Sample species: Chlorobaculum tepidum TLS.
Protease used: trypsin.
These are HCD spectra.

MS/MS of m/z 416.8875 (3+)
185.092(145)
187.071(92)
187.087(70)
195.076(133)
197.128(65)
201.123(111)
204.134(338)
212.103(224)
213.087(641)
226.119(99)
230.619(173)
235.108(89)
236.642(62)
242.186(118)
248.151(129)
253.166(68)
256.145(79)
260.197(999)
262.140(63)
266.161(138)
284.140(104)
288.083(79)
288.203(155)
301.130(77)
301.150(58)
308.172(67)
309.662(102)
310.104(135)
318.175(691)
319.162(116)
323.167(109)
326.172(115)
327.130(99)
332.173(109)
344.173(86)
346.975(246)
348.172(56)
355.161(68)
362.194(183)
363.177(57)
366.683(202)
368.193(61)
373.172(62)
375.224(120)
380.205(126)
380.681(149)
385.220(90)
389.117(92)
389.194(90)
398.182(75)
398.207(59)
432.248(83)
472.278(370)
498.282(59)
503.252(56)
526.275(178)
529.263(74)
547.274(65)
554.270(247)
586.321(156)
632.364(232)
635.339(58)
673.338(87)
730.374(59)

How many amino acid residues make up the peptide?
Its length is 10 residues.

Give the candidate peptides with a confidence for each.
1) HKNPWNPDIK	99%

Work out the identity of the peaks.
260.20 -> y2+, 375.22 -> y3+, 472.28 -> y4+, 236.64 -> y4++, 586.32 -> y5+, 266.16 -> b2+, 380.21 -> b3+, 332.17 -> b5++, 389.19 -> b6++, 242.19 -> y2-H2O+, 248.15 -> b2-H2O+, 362.19 -> b3-H2O+, 363.18 -> b3-NH3+, 230.62 -> b4-NH3++, 323.17 -> b5-H2O++, 380.68 -> b6-NH3++, 326.17 -> int(PDI), 327.13 -> int(NPD), 398.18 -> int(NPW), 526.28 -> int(KNPW)

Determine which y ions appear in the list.
y2, y3, y4 and y5.

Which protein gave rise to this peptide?
DsrM protein (dsrM, Q8KAB9), residues 297 to 306.